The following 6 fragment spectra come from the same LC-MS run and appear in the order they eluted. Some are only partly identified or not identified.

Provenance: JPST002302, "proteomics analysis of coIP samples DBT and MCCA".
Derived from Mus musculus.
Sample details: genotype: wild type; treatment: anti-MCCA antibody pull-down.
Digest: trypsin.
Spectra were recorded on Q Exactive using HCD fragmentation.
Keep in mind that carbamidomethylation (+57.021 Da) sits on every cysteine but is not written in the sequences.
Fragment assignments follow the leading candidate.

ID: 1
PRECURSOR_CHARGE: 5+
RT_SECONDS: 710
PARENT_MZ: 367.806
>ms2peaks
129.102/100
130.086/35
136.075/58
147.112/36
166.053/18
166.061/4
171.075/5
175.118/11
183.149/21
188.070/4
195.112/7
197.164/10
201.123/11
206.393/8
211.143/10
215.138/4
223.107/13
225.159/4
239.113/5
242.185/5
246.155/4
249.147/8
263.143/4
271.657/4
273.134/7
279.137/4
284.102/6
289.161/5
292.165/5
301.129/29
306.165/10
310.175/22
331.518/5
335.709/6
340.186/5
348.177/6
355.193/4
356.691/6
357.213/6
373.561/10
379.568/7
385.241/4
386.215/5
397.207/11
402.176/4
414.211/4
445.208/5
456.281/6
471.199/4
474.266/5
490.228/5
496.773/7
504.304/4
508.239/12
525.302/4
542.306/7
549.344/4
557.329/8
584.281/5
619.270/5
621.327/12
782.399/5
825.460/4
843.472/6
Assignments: y1-18 at 129.102, immonium Y at 136.075, y1 at 147.112, y1-17 at 130.086, y2 at 310.175, y4-17 at 508.239, y3 at 397.207, b4 at 542.306, y8^2+ at 496.773, b6-18^2+ at 356.691, b7 at 843.472, y2-18 at 292.165, b2 at 242.185, int. PLE at 340.186, y8^3+ at 331.518, int. YHT at 402.176, b7-18 at 825.460, b4-17^2+ at 263.143, int. IYH at 414.211, b4^2+ at 271.657, b2-17 at 225.159
Rank 1: KIYHTSIKPLEQSYK
Probability correct: 90%
Could also be: none found
Mods: none
Intensity explained: 52%
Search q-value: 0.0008
Taxon: Mus musculus

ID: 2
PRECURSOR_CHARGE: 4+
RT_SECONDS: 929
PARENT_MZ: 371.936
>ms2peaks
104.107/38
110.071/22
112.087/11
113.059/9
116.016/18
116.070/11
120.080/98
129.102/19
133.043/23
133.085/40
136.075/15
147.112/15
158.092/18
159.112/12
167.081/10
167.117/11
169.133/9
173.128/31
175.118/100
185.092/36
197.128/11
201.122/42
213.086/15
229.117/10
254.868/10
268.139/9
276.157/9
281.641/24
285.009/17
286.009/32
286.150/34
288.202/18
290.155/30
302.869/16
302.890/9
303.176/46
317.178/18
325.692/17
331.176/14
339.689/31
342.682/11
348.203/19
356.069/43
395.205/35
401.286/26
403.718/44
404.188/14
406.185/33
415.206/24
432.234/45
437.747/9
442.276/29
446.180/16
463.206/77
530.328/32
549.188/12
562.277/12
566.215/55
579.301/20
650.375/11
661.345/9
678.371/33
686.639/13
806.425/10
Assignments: y7^2+ at 403.718, y7-17^2+ at 395.205, y6 at 678.371, y6^2+ at 339.689, immonium C(cam) at 133.043, y1-18 at 129.102, y3-18 at 317.178, y1 at 147.112, immonium Y at 136.075, y6-17^2+ at 331.176, y2-17^2+ at 116.070, y7 at 806.425, y6-17 at 661.345
Rank 1: LLCEYQELTSTK
Probability correct: 80%
Could also be: other 20%

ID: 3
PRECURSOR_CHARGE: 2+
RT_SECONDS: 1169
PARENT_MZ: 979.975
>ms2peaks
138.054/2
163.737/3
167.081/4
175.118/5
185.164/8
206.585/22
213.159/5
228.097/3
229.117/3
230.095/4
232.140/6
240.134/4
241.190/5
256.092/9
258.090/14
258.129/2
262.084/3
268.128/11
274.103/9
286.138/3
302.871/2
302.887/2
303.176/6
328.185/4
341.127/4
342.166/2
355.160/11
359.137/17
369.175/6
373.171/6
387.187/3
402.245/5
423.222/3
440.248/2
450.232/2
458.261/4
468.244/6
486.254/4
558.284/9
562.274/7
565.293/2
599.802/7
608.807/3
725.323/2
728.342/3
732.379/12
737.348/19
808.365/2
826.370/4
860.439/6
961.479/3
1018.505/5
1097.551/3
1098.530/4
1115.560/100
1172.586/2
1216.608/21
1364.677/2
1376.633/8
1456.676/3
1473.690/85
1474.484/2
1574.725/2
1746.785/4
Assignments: y11 at 1115.560, y14 at 1473.690, y12 at 1216.608, y14^2+ at 737.348, int. TPC at 359.137, int. PC at 258.090, y7 at 732.379, int. DGT at 274.103, int. DGT-18 at 256.092, y11^2+ at 558.284, a2 at 185.164, y13 at 1376.633, y5 at 562.274, y12-18^2+ at 599.802, y3 at 303.176, y2 at 232.140, y8 at 860.439, b5-18 at 468.244, y10 at 1018.505, b2 at 213.159, y4 at 402.245, y1 at 175.118, int. PC-28 at 230.095, int. TPC-18 at 341.127, y17 at 1746.785, b3 at 328.185, b8-18 at 826.370, b5 at 486.254, a5 at 458.261, y11-17 at 1098.530, y11-18 at 1097.551, y12^2+ at 608.807, y14-18^2+ at 728.342, int. LDG at 286.138, y9 at 961.479, int. CT at 262.084, int. LD at 229.117, int. LDGT at 387.187, b7-18 at 725.323, y15 at 1574.725, b6-18 at 565.293
Rank 1: VLDGTPCTPGTQGLCVAGR
Probability correct: 99%
Could also be: none found
Mods: only the fixed ones
Intensity explained: 81%
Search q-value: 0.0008
Taxon: Mus musculus

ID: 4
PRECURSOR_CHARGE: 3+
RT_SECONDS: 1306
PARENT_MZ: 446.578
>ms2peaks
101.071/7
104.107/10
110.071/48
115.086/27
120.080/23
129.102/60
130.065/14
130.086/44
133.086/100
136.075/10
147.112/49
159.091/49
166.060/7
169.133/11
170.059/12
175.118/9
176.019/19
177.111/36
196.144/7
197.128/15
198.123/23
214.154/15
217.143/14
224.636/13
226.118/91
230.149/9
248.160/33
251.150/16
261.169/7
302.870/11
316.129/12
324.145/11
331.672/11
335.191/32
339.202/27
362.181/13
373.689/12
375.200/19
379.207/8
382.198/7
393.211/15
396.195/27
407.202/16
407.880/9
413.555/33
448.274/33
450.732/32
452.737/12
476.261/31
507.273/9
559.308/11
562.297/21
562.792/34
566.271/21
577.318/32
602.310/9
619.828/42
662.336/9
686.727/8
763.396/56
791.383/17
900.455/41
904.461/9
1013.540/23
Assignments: int. PQ at 226.118, y1-18 at 129.102, y6 at 763.396, y1 at 147.112, immonium W at 159.091, immonium H at 110.071, y1-17 at 130.086, y10^2+ at 619.828, y7 at 900.455, y9-17^2+ at 562.792, y10^3+ at 413.555, y2 at 248.160, y4 at 448.274, y3 at 335.191, y7^2+ at 450.732, y5 at 577.318, int. PQIH at 476.261, int. PQI at 339.202, int. PQ-28 at 198.123, y8 at 1013.540, y9-18^2+ at 562.297, int. IHWE at 566.271, int. PQIHWE at 791.383, int. IH at 251.150, b2 at 197.128, int. WE at 316.129, y6-17^2+ at 373.689, a2 at 169.133, y5-18 at 559.308, int. HW at 324.145, y2-18 at 230.149, int. PQIHW at 662.336, y8^2+ at 507.273, int. QIH at 379.207, immonium Q at 101.071, y6^2+ at 382.198
Rank 1: VPQIHWELSTK
Probability correct: 99%
Could also be: none found
Mods: none
Intensity explained: 68%
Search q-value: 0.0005
Taxon: Mus musculus

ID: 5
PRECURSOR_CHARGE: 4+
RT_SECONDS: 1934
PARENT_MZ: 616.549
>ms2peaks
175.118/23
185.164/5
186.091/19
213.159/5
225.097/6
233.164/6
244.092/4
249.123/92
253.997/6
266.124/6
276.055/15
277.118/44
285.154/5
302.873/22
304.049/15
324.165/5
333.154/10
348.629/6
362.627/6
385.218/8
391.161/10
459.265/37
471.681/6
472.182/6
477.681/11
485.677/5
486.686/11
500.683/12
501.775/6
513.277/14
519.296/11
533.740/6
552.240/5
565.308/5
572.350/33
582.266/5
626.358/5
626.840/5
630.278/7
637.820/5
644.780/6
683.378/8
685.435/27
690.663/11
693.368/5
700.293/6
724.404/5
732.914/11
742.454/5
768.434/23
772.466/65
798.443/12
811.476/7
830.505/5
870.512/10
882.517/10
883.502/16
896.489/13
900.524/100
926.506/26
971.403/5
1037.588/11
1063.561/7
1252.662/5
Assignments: no ion series assigned
Rank 1: none found

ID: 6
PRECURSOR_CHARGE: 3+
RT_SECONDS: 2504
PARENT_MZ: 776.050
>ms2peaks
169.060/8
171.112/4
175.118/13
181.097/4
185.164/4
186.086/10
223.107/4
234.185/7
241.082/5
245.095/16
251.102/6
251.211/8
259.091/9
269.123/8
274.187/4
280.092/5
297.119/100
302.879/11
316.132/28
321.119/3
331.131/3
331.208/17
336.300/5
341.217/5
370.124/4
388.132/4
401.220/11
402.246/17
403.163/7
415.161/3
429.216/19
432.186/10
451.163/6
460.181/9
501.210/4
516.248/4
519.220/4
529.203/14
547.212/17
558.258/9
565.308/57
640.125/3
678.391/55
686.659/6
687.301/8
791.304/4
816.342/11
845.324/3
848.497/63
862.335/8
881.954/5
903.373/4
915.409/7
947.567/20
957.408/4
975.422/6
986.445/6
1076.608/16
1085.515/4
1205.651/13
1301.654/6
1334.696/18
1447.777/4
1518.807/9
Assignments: no ion series assigned
Rank 1: none found